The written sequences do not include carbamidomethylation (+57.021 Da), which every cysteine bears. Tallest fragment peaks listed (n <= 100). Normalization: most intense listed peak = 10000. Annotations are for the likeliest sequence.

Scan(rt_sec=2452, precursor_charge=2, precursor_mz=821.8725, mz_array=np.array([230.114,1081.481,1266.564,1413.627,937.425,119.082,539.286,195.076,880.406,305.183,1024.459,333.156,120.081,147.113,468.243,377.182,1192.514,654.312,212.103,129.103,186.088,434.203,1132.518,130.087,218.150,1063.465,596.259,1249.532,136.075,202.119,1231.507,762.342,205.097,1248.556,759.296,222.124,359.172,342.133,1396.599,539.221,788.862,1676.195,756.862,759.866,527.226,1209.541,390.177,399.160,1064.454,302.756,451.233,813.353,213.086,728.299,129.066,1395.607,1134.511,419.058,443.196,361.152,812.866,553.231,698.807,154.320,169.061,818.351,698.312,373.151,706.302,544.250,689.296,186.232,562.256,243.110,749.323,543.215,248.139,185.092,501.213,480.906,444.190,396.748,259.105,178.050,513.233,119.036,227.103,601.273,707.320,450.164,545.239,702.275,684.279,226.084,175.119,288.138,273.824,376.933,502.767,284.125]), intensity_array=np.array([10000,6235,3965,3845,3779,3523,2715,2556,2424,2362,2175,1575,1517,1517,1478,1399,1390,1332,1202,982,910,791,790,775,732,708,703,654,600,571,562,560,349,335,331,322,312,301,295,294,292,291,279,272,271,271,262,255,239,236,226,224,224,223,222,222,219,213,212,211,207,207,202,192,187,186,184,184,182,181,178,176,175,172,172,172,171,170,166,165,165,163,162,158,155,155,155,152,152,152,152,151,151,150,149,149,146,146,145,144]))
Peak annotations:
- y1, 147.113
- y2, 218.150
- y3, 305.183
- y4, 468.243
- y5, 539.286
- y6, 654.312
- y8, 880.406
- y9, 937.425
- y10, 1024.459
- y11, 1081.481
- y12, 1209.541
- y13, 1266.564
- y14, 1413.627
- y14^2, 707.320
- b2, 230.114
- b3, 377.182
- b4, 434.203
- b5, 562.256
- y1-18, 129.103
- y1-17, 130.087
- y11-18, 1063.465
- y11-17, 1064.454
- y12-17, 1192.514
- y13-18, 1248.556
- y13-17, 1249.532
- y14-18, 1395.607
- y14-17, 1396.599
- y14-18^2, 698.312
- y14-17^2, 698.807
- y15-18^2, 762.342
- b2-18, 212.103
- b2-17, 213.086
- b3-18, 359.172
- b5-18, 544.250
- b5-17, 545.239
- b6-18, 601.273
- b7-17, 689.296
- a2, 202.119
- precursor-18^2, 812.866
- precursor-17^2, 813.353
- internal GQ, 186.088
- internal FG, 205.097
- internal PE, 227.103
- internal GQG, 243.110
- internal GPE, 284.125
- internal QFG, 333.156
- internal FGQG, 390.177
- immonium F, 120.081
- immonium Y, 136.075
Peptide candidates:
- TQFGQGSGPEDAYSAK	0.99
Modifications: none
Calculated mass: 1641.7271 Da
Precursor mass error: +2.0 ppm
Matched intensity: 78%
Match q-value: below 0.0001
Taxon: Drosophila melanogaster

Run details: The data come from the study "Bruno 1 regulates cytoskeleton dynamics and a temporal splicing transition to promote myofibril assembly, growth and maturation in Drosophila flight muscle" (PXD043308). organism=Drosophila melanogaster. Experimental condition: material: flight muscle. The digesting enzyme was trypsin. Tandem mass spectra were obtained on Q Exactive HF by means of HCD fragmentation.